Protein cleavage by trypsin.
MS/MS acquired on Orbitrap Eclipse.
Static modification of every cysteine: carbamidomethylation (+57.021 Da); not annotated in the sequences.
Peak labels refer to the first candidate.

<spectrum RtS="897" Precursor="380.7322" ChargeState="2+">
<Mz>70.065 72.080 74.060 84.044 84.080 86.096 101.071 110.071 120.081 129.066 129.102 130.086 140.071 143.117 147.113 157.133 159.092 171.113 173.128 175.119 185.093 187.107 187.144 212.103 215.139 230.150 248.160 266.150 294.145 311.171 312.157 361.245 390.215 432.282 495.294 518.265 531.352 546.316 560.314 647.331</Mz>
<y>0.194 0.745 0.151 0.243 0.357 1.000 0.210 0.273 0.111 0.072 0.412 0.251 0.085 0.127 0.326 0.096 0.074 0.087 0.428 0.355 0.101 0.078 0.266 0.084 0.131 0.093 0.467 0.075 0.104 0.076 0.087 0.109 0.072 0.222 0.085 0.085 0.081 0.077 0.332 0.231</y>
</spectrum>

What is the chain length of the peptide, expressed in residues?
Number of residues: 7.

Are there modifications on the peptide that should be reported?
No, none.

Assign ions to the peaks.
y1 +K 147.113
y2 +T 248.160
y3 +I 361.245
y4 +A 432.282
y5 +V 531.352
y1-H2O 129.102
y1-NH3 130.086
y2-H2O 230.150
b2-H2O 212.103
b3-H2O 311.171
b3-NH3 312.157
b5-H2O 495.294
a1 101.071
int. VA-CO 143.117
int. VA 171.113
int. IT-CO 187.144
int. IT 215.139
imm(V) 72.080
imm(T) 74.060
imm(Q-NH3) 84.044
imm(K-NH3) 84.080
imm(L/I) 86.096

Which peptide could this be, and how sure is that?
QTVAITK
Est. probability: 99%